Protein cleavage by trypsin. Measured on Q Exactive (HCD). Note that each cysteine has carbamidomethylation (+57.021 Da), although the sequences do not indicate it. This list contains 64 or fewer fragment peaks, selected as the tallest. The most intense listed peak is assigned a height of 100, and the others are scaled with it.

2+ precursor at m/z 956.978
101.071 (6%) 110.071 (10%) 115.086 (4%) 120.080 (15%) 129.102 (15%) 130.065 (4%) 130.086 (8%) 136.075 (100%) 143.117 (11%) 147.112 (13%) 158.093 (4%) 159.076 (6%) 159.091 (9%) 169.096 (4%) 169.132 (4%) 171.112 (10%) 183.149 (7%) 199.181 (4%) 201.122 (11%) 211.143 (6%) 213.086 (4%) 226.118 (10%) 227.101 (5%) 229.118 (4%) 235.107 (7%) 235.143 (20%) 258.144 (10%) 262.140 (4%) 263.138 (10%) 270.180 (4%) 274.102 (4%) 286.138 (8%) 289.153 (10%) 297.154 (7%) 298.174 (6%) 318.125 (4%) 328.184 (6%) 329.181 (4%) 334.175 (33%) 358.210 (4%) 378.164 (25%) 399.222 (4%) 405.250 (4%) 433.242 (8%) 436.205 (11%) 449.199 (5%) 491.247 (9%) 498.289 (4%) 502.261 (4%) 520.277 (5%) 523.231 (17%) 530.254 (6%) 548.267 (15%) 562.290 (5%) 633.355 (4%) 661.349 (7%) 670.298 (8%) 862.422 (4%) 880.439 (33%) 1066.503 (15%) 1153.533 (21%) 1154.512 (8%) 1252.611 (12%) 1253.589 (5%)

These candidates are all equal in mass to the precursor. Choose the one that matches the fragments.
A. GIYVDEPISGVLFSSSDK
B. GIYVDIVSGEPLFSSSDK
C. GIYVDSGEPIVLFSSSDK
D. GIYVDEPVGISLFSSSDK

Answer B: GIYVDIVSGEPLFSSSDK. b and y ions matched to peaks: 9 for A, 14 for B, 9 for C and 9 for D.

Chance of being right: 0.99
Annotated peaks:
y1: 147.11
y2: 262.14
y4: 436.21
y5: 523.23
y6: 670.30
y8: 880.44
y10: 1066.50
y11: 1153.53
y12: 1252.61
b2: 171.11
b3: 334.18
b4: 433.24
b5: 548.27
b6: 661.35
y1-H2O: 129.10
y1-NH3: 130.09
y8-H2O: 862.42
b5-H2O: 530.25
a2: 143.12
a4: 405.25
a5: 520.28
a6: 633.36
PL-CO internal: 183.15
DI-CO internal: 201.12
PL internal: 211.14
EP internal: 227.10
DI internal: 229.12
FS internal: 235.11
YV-CO internal: 235.14
YV internal: 263.14
SGE internal: 274.10
VDI internal: 328.18
PLF internal: 358.21
YVD internal: 378.16
IYVD internal: 491.25
imm. F: 120.08
imm. Y: 136.08